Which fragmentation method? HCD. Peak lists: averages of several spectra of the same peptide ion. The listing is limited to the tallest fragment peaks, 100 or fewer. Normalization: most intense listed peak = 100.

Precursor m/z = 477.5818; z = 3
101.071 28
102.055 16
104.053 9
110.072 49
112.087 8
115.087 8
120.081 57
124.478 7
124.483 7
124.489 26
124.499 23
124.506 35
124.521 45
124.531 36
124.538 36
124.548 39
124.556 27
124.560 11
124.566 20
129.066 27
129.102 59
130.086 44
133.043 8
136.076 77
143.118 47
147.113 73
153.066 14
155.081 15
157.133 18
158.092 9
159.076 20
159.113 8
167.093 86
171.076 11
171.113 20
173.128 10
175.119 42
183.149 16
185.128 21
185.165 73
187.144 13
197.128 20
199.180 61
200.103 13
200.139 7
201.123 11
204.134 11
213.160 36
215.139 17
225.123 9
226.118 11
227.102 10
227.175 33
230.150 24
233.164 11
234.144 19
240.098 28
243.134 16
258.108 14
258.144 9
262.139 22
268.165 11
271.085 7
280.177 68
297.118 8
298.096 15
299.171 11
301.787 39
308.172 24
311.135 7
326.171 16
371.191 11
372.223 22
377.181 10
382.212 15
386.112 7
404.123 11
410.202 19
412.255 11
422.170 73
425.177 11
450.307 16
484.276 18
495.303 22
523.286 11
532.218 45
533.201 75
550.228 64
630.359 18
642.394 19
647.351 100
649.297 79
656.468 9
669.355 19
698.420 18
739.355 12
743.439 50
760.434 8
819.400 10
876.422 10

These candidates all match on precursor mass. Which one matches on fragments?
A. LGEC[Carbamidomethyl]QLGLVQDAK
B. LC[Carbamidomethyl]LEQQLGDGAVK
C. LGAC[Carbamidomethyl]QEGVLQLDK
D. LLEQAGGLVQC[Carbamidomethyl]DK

Choice D, LLEQAGGLVQC[Carbamidomethyl]DK.

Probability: 99%
Explained peaks:
649.297,y5+
533.201,y4-NH3+
147.113,y1+
422.170,y3+
550.228,y4+
199.180,a2+
129.102,y1-H2O+
532.218,y4-H2O+
130.086,y1-NH3+
227.175,b2+
101.071,Q immonium
262.139,y2+
410.202,y7++
669.355,b7+
484.276,b4+
102.055,E immonium
371.191,internal-LEQ
299.171,internal-AGGL
404.123,internal-QC[Carbamidomethyl]D
819.400,y7+
876.422,y8+
133.043,C(cam) immonium